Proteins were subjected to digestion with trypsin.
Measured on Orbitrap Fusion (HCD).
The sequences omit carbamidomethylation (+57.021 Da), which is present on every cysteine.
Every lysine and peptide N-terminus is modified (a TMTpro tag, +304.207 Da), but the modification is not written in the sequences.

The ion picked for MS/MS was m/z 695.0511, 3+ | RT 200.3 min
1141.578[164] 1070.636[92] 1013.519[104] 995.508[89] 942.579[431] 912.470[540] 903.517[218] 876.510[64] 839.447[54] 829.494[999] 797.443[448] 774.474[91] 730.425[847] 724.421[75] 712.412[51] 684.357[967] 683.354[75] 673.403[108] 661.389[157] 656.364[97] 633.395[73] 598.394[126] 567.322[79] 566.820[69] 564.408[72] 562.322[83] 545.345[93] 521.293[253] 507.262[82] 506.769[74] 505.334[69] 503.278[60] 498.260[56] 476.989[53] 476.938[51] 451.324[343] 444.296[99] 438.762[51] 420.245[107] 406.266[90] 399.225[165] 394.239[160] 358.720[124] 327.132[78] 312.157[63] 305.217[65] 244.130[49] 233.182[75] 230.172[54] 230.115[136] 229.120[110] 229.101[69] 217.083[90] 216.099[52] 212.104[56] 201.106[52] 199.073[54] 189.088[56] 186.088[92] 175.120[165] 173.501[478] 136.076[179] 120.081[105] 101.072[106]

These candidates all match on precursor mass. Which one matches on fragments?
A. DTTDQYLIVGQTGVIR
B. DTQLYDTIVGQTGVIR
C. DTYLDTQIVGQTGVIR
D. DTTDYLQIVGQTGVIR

(C)
Count the b and y ions that match: 10 for A, 10 for B, 15 for C and 12 for D.

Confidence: 0.99
What each peak is: 175.120 y1; 444.296 y4; 545.345 y5; 673.403 y6; 730.425 y7; 829.494 y8; 942.579 y9; 1070.636 y10; 420.245 b1; 521.293 b2; 684.357 b3; 797.443 b4; 912.470 b5; 1013.519 b6; 1141.578 b7; 712.412 y7-H2O; 503.278 b2-H2O; 995.508 b6-H2O; 656.364 a3; 186.088 int. GQ; 189.088 int. DT-CO; 199.073 int. DT-H2O; 212.104 int. TQ-H2O; 217.083 int. DT; 229.120 int. LD; 230.115 int. TQ; 101.072 immonium Q; 136.076 immonium Y; 305.217 whole tag